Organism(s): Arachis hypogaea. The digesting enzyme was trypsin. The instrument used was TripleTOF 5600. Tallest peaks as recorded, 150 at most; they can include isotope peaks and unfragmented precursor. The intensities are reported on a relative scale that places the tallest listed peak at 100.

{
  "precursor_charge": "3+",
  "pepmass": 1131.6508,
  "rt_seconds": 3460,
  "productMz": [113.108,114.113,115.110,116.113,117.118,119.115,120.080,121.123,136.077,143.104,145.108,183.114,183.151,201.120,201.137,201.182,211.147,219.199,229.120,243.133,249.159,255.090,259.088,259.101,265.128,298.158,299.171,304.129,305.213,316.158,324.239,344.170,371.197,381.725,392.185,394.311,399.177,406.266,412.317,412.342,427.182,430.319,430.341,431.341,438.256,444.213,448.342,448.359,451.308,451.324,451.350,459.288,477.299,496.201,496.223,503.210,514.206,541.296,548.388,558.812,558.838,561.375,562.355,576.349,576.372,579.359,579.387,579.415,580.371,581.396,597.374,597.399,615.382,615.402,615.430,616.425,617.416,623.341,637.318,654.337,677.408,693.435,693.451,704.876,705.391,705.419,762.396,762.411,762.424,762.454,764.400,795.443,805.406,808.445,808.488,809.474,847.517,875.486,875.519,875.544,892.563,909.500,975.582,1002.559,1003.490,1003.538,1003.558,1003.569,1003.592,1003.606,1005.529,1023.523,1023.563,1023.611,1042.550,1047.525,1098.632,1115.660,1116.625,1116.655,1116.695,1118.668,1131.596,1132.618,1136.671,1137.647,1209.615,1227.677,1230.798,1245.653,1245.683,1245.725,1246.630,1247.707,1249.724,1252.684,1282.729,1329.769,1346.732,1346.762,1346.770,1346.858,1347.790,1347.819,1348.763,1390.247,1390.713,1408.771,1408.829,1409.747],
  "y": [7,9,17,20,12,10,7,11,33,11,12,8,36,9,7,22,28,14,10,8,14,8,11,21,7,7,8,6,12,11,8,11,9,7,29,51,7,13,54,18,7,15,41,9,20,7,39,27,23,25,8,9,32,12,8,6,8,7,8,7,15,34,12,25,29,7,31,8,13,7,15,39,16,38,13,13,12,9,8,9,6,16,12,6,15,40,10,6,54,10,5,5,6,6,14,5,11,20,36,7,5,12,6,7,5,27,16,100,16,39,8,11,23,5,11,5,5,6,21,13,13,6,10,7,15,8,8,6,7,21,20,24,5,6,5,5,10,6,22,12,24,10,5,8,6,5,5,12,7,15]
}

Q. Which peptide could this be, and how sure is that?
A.
1. (+304.21)-TAVEGLQIEYIDISPLPLLNTDLEK(+304.21), 99%

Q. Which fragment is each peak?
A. y1 451.324, y2 580.371, y3 693.451, y4 808.488, y6 1023.563, y7 1136.671, y8 1249.724, y9 1346.770, b1 406.266, b2 477.299, b3 576.372, b4 705.419, b5 762.424, b6 875.519, b7 1003.569, b8 1116.655, b9 1245.683, b10 1408.771, y2-H2O 562.355, y9-NH3 1329.769, b2-H2O 459.288, b8-H2O 1098.632, b9-H2O 1227.677, a7 975.582, internal GLQ 299.171, internal QIE 371.197, internal YID 392.185, internal LNTD 444.213, Imm-Y 136.077, intact tag 305.213, tag reporter 113.108, tag reporter 114.113, tag reporter 115.110, tag reporter 116.113, tag reporter 117.118, tag reporter 119.115, tag reporter 121.123

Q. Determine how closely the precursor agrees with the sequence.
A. The error is +10.4 ppm, given a calculated m/z of 1131.6390.

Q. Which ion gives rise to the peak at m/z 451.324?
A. The signal at m/z 451.324 corresponds to y1, namely the last residue (K), charge 1+.